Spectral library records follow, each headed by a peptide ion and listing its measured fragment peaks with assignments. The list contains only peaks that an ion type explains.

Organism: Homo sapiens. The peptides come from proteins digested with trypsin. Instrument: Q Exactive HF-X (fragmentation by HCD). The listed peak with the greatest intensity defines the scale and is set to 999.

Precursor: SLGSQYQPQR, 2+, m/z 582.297
101.07=88 imm Q
117.07=14 int(GS-CO)
127.05=12 int(GS-H2O)
136.08=19 imm Y
145.06=46 int(GS)
171.11=14 int(LG)
173.13=999 a2
175.12=122 y1
198.09=17 int(SQ-H2O)
201.12=311 b2
216.10=44 int(SQ)
226.12=13 int(QP)
240.14=18 b3-H2O
255.11=38 int(GSQ-H2O)
258.15=96 b3
273.12=47 int(GSQ)
286.15=12 y2-NH3
292.13=27 int(QY)
303.18=20 y2
317.18=12 a4
327.17=28 b4-H2O
345.18=27 b4
361.15=12 int(SQY-H2O)
379.16=11 int(SQY)
382.22=14 y3-H2O
383.21=84 y3-NH3
400.23=545 y3
410.21=15 y6++
420.19=25 int(QYQ)
455.23=30 b5-H2O
473.23=50 b5
510.28=31 y4-H2O
511.27=38 y4-NH3
528.29=155 y4
618.29=19 b6-H2O
674.33=19 y5-NH3
691.36=337 y5
802.39=40 y6-NH3
819.42=124 y6
906.44=93 y7
945.46=35 y8-H2O
946.45=46 y8-NH3
963.47=573 y8
Estimated probability: 99%

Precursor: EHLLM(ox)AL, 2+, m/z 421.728
110.07=473 imm H
132.10=999 y1
203.14=462 y2
267.11=523 b2
380.20=394 b3
475.27=347 b4-H2O
493.28=848 b4
640.31=529 b5
711.35=368 b6
Estimated probability: 98%

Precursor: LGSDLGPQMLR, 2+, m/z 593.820
171.11=257 b2
175.12=130 y1
229.12=89 int(DL)
258.15=126 b3
260.09=101 int(GSD)
288.20=120 y2
345.18=144 a4
355.16=158 b4-H2O
373.17=200 b4
419.24=83 y3
644.36=402 y5
701.38=999 y6
814.46=281 y7
929.49=145 y8
1016.52=138 y9
1073.54=207 y10
Estimated probability: 99%

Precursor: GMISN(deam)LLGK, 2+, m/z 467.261
129.10=466 y1-H2O
147.11=407 y1
161.08=912 a2
173.13=199 int(IS-CO)
186.13=235 y2-H2O
189.07=540 b2
201.12=423 int(IS)
204.14=400 y2
316.15=225 int(ISN(deam))
317.22=586 y3
430.30=267 y4
545.33=230 y5
632.36=999 y6
745.45=408 y7
Estimated probability: 99%